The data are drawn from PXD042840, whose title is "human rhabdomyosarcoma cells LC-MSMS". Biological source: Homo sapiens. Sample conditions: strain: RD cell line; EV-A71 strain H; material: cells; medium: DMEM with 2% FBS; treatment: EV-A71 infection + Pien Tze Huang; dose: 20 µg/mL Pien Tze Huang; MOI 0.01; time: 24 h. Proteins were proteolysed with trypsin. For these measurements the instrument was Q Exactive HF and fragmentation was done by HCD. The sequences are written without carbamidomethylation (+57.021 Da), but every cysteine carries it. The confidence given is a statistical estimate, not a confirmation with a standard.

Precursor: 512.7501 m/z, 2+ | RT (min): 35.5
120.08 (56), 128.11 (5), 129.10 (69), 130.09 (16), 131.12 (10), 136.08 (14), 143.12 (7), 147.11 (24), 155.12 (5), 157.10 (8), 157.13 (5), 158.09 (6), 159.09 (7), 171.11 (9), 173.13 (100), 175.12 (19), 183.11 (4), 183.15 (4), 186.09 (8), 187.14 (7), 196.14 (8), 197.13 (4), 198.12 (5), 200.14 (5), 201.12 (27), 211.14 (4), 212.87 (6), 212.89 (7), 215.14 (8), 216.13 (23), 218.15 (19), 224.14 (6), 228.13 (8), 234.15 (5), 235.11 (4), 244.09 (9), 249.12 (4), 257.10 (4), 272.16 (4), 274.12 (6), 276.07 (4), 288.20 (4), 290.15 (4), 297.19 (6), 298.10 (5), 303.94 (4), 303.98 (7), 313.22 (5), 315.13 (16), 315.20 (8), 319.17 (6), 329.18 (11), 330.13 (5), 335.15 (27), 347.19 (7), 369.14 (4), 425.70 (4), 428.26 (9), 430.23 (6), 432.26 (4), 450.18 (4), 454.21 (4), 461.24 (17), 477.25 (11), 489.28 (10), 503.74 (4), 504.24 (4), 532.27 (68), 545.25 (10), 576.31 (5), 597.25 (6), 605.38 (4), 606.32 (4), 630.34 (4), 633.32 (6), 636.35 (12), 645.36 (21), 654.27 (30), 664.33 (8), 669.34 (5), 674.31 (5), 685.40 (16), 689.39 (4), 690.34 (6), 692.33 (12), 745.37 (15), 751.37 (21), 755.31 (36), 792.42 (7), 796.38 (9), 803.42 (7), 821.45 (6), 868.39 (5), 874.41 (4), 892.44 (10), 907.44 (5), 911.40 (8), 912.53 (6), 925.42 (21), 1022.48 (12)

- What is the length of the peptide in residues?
  It has 9 residues.

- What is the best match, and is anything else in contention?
  VGLTGFDCR
Confidence in the match: 0.99
Next best: n/a

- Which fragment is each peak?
  120.08 -> imm(F) | 129.10 -> a2 | 157.10 -> b2 | 158.09 -> y1-NH3 | 175.12 -> y1 | 272.16 -> internal-GLT | 329.18 -> internal-GLTG | 335.15 -> y2 | 425.70 -> y7-H2O 2+ | 450.18 -> y3 | 454.21 -> y8-H2O 2+ | 503.74 -> precursor-H2O 2+ | 504.24 -> precursor-NH3 2+ | 597.25 -> y4 | 654.27 -> y5 | 690.34 -> b7 | 755.31 -> y6 | 868.39 -> y7 | 925.42 -> y8

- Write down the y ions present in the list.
  y1, y2, y3, y4, y5, y6, y7 and y8.

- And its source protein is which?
  AN1-type zinc finger protein 5 (ZFAND5, O76080), residues 161 to 169.

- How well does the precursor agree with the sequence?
  The calculated m/z comes out at 512.7477, for an error of +4.8 ppm.

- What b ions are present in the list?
  b2 and b7.